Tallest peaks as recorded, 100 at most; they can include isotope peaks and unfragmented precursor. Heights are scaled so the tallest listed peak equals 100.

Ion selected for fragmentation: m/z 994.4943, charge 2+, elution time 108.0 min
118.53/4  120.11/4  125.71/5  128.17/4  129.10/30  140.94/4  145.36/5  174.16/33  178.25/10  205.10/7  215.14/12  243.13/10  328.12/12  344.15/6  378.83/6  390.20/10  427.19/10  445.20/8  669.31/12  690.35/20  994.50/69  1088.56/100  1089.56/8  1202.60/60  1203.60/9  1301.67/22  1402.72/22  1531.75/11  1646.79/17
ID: EIVDETVNPTSIGVETER (good)
Mods: none | Chemical formula: C83H138N22O34 | Theoretical neutral mass: 1986.9746 Da | Intensity explained: 58% | Backbone bonds with an ion: 8 of 17 | Order not shown by the fragments: E1-I2, P9-I12, G13-R18
Peak identities: y10 1088.56, y11 1202.60, y13 1402.72, y12 1301.67, y6 690.35, y15 1646.79, a2 215.14, b6-H2O 669.31, y14 1531.75, b2 243.13, y11 iso1 1203.60, y10 iso1 1089.56, int VDE 344.15

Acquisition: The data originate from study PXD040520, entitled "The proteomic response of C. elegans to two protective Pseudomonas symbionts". Source organism: Caenorhabditis elegans. Sample conditions: material: whole body; genotype: wild type; treatment: Escherichia coli OP50 (control); time: 12 h post L4 (young adult); medium: peptone-free medium plates. Digested with trypsin. Setup: Orbitrap Fusion Lumos, HCD.